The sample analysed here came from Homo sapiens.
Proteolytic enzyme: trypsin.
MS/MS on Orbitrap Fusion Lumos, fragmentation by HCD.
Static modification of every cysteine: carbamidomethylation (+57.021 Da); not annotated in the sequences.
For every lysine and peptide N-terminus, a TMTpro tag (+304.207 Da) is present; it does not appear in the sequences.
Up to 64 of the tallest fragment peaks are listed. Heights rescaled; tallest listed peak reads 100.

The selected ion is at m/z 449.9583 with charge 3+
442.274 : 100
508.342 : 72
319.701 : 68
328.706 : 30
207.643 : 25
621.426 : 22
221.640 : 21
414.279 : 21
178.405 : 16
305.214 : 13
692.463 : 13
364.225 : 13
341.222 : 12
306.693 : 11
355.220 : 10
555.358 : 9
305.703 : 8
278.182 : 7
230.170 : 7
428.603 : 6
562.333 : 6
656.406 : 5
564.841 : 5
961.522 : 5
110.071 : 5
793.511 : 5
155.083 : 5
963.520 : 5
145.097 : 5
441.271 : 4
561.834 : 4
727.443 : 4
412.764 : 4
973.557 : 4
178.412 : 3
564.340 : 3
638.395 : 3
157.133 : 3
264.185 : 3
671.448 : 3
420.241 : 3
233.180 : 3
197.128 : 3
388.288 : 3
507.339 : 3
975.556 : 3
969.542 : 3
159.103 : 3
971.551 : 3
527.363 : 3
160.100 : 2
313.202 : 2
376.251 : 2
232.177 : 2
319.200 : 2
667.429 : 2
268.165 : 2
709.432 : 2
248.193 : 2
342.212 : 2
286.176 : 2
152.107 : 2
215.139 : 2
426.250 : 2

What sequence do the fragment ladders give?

For the precursor at m/z 449.9583 in charge state 3+, the neutral mass is 1346.853 Da.

Beginning at water plus a proton (19.018), read the y ions from the C-terminus:
y2 508.342: +489.324 = a mass that would fit G + K(+304.21)
y3 621.426: +113.084 = L/I
y4 692.463: +71.037 = A
y5 793.511: +101.048 = T
Spacing between the final y ion and MH+: 554.35 = a mass that would fit H + L/I, after taking off the terminal +304.21

Beginning at a proton (1.007), read the b ions from the N-terminus:
b1 442.274: +441.267 = H with the terminal +304.21
b2 555.358: +113.084 = L/I
b3 656.406: +101.048 = T
b4 727.443: +71.037 = A
MH+ - H2O - last b ion: 602.41 = a stretch of undetermined residues

Sequence with mass gaps: HLTAL[489.324]. Read L as L or I.

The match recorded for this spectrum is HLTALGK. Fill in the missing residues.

The gap of 489.324 is GK(tmtpro), calculated 489.324.
The peptide's calculated mass is 1346.853 Da.

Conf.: high, 95%
Labelled peaks: [(110.071, "imm H"), (197.128, "int LT-H2O"), (215.139, "int LT"), (221.640, "b1++"), (268.165, "int LTA-H2O"), (278.182, "b2++"), (286.176, "int LTA"), (305.214, "tag ion"), (319.701, "b3-H2O++"), (328.706, "b3++"), (355.220, "b4-H2O++"), (364.225, "b4++"), (414.279, "a1"), (442.274, "b1"), (508.342, "y2"), (527.363, "a2"), (555.358, "b2"), (621.426, "y3"), (638.395, "b3-H2O"), (656.406, "b3"), (692.463, "y4"), (709.432, "b4-H2O"), (727.443, "b4"), (793.511, "y5")]